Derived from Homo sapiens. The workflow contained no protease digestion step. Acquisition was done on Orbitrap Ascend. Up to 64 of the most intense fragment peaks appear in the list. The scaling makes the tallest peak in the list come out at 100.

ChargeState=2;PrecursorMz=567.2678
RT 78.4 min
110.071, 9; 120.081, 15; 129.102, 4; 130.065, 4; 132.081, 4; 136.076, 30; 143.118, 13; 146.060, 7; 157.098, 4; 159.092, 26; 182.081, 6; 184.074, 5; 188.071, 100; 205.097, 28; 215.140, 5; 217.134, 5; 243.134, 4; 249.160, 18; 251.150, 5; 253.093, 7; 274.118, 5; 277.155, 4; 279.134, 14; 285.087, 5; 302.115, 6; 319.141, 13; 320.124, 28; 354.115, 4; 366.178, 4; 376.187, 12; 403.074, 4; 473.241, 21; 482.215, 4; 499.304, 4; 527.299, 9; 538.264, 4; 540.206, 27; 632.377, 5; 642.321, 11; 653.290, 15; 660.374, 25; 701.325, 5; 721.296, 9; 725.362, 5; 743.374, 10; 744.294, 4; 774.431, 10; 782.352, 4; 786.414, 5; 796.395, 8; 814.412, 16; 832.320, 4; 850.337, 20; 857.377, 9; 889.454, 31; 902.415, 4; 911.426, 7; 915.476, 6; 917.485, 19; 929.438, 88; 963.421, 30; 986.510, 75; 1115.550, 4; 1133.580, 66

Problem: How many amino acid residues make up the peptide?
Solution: It has 9 residues.

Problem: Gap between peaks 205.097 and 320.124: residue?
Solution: Measured gap 115.027 versus residue mass 115.027: a match to aspartate (D).

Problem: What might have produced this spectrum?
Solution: YLIHDTADW
Confidence in the match: very strong, 99%

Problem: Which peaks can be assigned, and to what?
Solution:
205.097  y1
320.124  y2
744.294  y6
857.377  y7
277.155  b2
527.299  b4
642.321  b5
743.374  b6
814.412  b7
929.438  b8
302.115  y2-H2O
725.362  b6-H2O
796.395  b7-H2O
911.426  b8-H2O
249.160  a2
499.304  a4
786.414  a7
366.178  internal IHD
110.071  immonium H
136.076  immonium Y
159.092  immonium W

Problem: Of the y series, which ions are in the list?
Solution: y1, y2, y6 and y7.